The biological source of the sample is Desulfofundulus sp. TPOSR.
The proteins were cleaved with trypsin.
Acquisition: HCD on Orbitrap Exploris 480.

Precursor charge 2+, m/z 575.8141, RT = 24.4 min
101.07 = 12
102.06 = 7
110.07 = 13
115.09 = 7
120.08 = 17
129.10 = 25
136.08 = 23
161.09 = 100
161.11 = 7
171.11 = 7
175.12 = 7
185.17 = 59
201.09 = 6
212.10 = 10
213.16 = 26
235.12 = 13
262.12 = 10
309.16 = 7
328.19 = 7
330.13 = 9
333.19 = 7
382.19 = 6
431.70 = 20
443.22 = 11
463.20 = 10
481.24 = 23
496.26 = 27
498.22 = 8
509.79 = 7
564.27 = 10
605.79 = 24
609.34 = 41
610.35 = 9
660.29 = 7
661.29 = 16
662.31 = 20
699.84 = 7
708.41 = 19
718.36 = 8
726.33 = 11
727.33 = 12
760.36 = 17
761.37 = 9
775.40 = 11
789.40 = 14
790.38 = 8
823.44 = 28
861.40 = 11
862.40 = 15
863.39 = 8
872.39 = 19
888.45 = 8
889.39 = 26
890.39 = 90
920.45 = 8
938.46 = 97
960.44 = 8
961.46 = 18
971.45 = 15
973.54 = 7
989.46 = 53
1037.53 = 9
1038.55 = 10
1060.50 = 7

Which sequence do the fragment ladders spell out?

Precursor record: m/z 575.8141 | charge 2+ | neutral mass 1149.614 Da.

y ions read from the C-terminal end; the starting point is water plus a proton (19.018):
y1 175.12: +156.10 = R
y3 333.19: +158.07 = maybe A + S, or G + T; order not shown
y4 496.26: +163.07 = Y
y5 609.34: +113.08 = L/I
y6 708.41: +99.07 = V
y7 823.44: +115.03 = D
y8 938.46: +115.02 = D
y9 1037.53: +99.07 = V
From the final y ion to the whole peptide (MH+): 113.09 = L/I

b-ion series, N-terminus onward, starting at 1.007 (a proton):
b2 213.16: +212.15 = maybe L/I + V; order not shown
b3 328.19: +115.03 = D
b4 443.22: +115.03 = D

From these steps alone: LVDDVLY(158.07 Da)R. Read L as L or I.

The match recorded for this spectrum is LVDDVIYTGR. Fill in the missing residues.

Gap 158.07 -> TG (158.069)
Peptide mass: 1149.603 Da (calculated).

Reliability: confident
Peak identities:
* 938.46 = y8
* 185.17 = a2
* 609.34 = y5
* 823.44 = y7
* 496.26 = y4
* 213.16 = b2
* 136.08 = Imm-Y
* 708.41 = y6
* 443.22 = b4
* 330.13 = int(VDD)
* 1037.53 = y9
* 920.45 = y8-H2O
* 175.12 = y1
* 328.19 = b3
* 333.19 = y3